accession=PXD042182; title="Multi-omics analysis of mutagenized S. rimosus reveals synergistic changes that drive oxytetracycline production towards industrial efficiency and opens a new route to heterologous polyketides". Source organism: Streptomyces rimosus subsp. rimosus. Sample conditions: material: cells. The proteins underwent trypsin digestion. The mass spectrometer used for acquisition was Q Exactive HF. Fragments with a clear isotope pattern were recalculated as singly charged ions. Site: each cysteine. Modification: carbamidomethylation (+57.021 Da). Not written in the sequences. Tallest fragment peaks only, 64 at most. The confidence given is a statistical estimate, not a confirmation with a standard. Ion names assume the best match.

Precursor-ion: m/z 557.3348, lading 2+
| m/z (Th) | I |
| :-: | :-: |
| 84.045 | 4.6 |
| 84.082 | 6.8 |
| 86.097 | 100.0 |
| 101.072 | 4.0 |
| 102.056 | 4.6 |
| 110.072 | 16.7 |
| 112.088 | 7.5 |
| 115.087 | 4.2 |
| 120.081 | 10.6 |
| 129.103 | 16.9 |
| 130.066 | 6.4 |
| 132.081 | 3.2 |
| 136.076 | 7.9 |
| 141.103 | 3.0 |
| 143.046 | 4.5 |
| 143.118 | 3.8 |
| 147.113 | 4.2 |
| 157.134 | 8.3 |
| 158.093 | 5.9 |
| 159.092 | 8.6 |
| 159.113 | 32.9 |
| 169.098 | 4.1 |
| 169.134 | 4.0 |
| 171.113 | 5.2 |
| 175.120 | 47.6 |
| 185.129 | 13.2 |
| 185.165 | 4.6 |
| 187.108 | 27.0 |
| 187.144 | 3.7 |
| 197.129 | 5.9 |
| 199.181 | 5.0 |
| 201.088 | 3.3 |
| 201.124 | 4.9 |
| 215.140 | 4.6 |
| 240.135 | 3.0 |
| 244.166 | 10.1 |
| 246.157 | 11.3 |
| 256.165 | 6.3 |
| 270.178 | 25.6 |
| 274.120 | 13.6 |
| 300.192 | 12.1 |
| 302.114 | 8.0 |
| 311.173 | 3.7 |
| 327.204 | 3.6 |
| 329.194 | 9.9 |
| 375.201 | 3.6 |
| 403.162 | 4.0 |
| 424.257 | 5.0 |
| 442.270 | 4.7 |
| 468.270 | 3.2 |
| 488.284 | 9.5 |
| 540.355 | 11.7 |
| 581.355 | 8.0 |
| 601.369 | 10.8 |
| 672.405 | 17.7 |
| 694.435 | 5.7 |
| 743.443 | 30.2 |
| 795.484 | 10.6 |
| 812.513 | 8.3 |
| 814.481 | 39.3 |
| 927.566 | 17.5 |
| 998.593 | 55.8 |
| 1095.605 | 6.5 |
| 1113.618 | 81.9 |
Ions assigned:
| m/z | ion |
|---|---|
| 175.120 | y1 |
| 246.157 | y2 |
| 375.201 | y3 |
| 488.284 | y4 |
| 601.369 | y5 |
| 672.405 | y6 |
| 743.443 | y7 |
| 814.481 | y8 |
| 927.566 | y9 |
| 187.108 | b2 |
| 300.192 | b3 |
| 442.270 | b5 |
| 158.093 | y1-NH3 |
| 169.098 | b2-H2O |
| 424.257 | b5-H2O |
| 159.113 | a2 |
| 157.134 | internal IA-CO |
| 185.129 | internal IA |
| 201.088 | internal EA |
| 256.165 | internal IAA |
| 327.204 | internal IAAA |
| 84.045 | immonium E-H2O |
| 86.097 | immonium L/I |
| 102.056 | immonium E |
| 112.088 | immonium R-NH3 |
Putative peptide: SVIAAALLEAR, probability 99%
Modified residues: none
Elemental formula: C49H88N14O15
Calculated monoisotopic mass: 1112.6554 Da
Mass error: -0.3 ppm
Bond coverage: 9 of 10
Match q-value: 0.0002
Organism: Streptomyces rimosus
Neutral mass: 1112.655 Da
Order taken from the database: S1-V2